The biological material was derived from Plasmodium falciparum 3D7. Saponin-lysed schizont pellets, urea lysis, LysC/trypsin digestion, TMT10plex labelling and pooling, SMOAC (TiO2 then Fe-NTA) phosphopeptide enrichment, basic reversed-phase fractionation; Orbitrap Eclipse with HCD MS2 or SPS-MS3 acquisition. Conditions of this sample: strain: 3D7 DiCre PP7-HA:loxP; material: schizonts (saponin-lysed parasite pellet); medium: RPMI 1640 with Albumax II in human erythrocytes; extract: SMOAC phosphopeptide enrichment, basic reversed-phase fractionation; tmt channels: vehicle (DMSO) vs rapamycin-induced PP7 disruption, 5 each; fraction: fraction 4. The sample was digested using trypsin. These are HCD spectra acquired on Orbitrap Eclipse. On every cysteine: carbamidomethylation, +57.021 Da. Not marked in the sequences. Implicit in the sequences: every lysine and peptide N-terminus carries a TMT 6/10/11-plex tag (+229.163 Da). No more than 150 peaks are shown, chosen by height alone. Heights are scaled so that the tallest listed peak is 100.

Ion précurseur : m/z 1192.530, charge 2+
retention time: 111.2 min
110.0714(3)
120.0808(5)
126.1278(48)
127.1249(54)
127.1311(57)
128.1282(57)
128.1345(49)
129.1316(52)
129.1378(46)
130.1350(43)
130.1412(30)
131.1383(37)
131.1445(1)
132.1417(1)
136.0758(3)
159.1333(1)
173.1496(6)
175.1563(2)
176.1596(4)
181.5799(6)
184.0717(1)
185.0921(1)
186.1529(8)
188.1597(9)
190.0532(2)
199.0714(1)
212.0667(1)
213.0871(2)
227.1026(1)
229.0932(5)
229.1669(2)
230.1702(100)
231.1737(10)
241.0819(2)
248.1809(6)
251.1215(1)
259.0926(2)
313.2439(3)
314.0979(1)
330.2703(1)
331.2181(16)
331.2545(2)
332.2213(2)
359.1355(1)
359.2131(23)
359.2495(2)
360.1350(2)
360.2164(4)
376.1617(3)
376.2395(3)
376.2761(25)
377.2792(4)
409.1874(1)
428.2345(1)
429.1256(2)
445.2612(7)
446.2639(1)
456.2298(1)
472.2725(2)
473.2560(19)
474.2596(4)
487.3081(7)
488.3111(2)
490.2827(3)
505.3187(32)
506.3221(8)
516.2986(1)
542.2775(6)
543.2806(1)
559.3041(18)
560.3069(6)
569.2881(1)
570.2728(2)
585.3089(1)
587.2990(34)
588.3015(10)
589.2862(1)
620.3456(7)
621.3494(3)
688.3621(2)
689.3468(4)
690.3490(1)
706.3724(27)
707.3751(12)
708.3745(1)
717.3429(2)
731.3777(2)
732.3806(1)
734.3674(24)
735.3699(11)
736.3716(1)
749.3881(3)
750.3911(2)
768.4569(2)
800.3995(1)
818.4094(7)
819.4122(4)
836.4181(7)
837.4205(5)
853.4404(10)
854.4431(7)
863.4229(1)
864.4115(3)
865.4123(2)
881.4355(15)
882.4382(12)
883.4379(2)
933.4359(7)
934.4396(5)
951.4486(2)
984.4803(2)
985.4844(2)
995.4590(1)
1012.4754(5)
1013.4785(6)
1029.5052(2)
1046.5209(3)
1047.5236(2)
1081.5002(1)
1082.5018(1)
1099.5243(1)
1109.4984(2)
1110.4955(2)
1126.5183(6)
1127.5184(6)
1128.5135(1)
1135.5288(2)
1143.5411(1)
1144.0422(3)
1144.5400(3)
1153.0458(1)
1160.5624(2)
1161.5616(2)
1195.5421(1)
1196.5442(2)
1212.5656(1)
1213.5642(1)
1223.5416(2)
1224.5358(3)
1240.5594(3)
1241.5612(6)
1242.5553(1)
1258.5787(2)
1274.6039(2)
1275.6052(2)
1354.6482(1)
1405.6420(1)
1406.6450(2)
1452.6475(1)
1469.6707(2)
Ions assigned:
| m/z | ion |
|---|---|
| 376.2761 | y1 +K |
| 505.3187 | y2 +E |
| 620.3456 | y3 +D |
| 749.3881 | y4 +E |
| 359.2131 | b1 +E |
| 473.2560 | b2 +N |
| 587.2990 | b3 +N |
| 734.3674 | b4 +F |
| 881.4355 | b5 +F |
| 1012.4754 | b6 +M |
| 1126.5183 | b7 +N |
| 1240.5594 | b8 +N |
| 359.2495 | y1-17 |
| 487.3081 | y2-18 |
| 731.3777 | y4-18 |
| 818.4094 | y5-98 |
| 933.4359 | y6-98 |
| 1046.5209 | y7-98 |
| 1160.5624 | y8-98 |
| 1274.6039 | y9-98 |
| 1405.6420 | y10-98 |
| 456.2298 | b2-17 |
| 569.2881 | b3-18 |
| 570.2728 | b3-17 |
| 717.3429 | b4-17 |
| 863.4229 | b5-18 |
| 864.4115 | b5-17 |
| 995.4590 | b6-17 |
| 1109.4984 | b7-17 |
| 1223.5416 | b8-17 |
| 331.2181 | a1 |
| 445.2612 | a2 |
| 559.3041 | a3 |
| 706.3724 | a4 |
| 853.4404 | a5 |
| 984.4803 | a6 |
| 1212.5656 | a8 |
| 1143.5411 | precursor-98^2 |
| 229.0932 | int. NN |
| 360.1350 | int. MNN |
| 376.1617 | int. NNF |
| 409.1874 | int. NFF |
| 120.0808 | Imm-F |
| 230.1702 | whole tag |
| 126.1278 | tag reporter |
| 127.1249 | tag reporter |
| 127.1311 | tag reporter |
| 128.1282 | tag reporter |
| 128.1345 | tag reporter |
| 129.1316 | tag reporter |
| 129.1378 | tag reporter |
| 130.1350 | tag reporter |
| 130.1412 | tag reporter |
| 131.1383 | tag reporter |
| 131.1445 | tag reporter |
| 132.1417 | tag reporter iso1 |
| 231.1737 | whole tag iso1 |
| 332.2213 | a1 iso1 |
| 360.2164 | b1 iso1 |
| 377.2792 | y1 iso1 |
| 446.2639 | a2 iso1 |
| 474.2596 | b2 iso1 |
| 488.3111 | y2-18 iso1 |
| 506.3221 | y2 iso1 |
| 560.3069 | a3 iso1 |
| 588.3015 | b3 iso1 |
| 621.3494 | y3 iso1 |
| 707.3751 | a4 iso1 |
| 708.3745 | a4 iso2 |
| 732.3806 | y4-18 iso1 |
| 735.3699 | b4 iso1 |
| 736.3716 | b4 iso2 |
| 750.3911 | y4 iso1 |
| 819.4122 | y5-98 iso1 |
| 854.4431 | a5 iso1 |
| 865.4123 | b5-17 iso1 |
| 882.4382 | b5 iso1 |
| 883.4379 | b5 iso2 |
| 934.4396 | y6-98 iso1 |
| 985.4844 | a6 iso1 |
| 1013.4785 | b6 iso1 |
| 1047.5236 | y7-98 iso1 |
| 1110.4955 | b7-17 iso1 |
| 1127.5184 | b7 iso1 |
| 1128.5135 | b7 iso2 |
| 1144.0422 | precursor-98^2 iso1 |
| 1144.5400 | precursor-98^2 iso2 |
| 1161.5616 | y8-98 iso1 |
| 1213.5642 | a8 iso1 |
| 1275.6052 | y9-98 iso1 |
| 1406.6450 | y10-98 iso1 |
Possible sequences:
* ENNFFMNNLDS(ph)EDEK (high)
Mods: phosphorylation on S11; Chemical formula: C93[13C]8H153N22[15N]2O38PS; Calculated mass: 2383.0445 Da; Share of listed intensity explained: 88%; Cleavages seen: 12 of 14; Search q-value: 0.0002; Protein: CWC16 domain-containing protein, putative (PF3D7_1015100, Q8IJP4); Protein positions: 201-215; Protein's organism: Plasmodium falciparum; Order not shown by the fragments: L9-S11